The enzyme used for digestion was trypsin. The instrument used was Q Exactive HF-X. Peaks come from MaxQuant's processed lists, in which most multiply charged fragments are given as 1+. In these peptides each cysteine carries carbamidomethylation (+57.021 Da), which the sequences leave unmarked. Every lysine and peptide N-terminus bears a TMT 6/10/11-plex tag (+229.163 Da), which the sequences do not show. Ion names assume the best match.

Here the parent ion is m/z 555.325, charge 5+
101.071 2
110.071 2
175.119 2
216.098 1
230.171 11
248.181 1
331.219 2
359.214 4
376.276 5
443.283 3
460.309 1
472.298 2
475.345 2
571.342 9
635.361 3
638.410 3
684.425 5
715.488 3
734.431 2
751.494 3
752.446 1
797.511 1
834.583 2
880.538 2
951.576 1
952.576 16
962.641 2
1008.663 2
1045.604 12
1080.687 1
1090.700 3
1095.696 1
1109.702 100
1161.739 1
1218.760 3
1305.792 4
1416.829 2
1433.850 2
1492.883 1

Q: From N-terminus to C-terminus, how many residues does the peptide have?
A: Length: 20 residues.

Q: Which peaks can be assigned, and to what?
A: 376.276 is y1, 834.583 is y3, 962.641 is y4, 1090.700 is y5, 1161.739 is y6, 1218.760 is y7, 1305.792 is y8, 1433.850 is y9, 443.283 is b3, 571.342 is b4, 684.425 is b5, 797.511 is b6, 1416.829 is y9-NH3, 101.071 is imm(Q), 230.171 is cleaved tag

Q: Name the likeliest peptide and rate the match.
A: {"AAAQLLQSQAQQSGAQQTKK": "very strong, 99%"}

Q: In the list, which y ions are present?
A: y1, y3, y4, y5, y6, y7, y8 and y9.